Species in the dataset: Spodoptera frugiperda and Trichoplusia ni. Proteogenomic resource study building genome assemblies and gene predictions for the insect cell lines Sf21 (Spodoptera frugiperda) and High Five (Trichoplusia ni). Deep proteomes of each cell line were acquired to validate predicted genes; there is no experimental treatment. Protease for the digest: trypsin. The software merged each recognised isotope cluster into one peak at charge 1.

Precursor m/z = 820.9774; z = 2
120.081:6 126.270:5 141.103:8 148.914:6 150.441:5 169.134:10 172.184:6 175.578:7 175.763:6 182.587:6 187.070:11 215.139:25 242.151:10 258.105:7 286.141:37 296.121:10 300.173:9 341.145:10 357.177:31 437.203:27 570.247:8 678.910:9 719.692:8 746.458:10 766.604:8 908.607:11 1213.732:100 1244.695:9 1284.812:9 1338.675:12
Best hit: DAVAAPAHLLTLAHLK (confidence 90%)
Mods: none; Calculated mass: 1639.9410 Da; Precursor error: -0.4 ppm; Bonds covered: 6 of 15; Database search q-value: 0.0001; Residues the ladder does not order: D1-A2, P6-H8, L9-A13, H14-K16
Interpreted peaks: y(11) = 1213.732 | b(3) = 286.141 | b(4) = 357.177 | int LT = 215.139 | b(2) = 187.070 | y(8) = 908.607 | int AVA = 242.151 | b(13) = 1244.695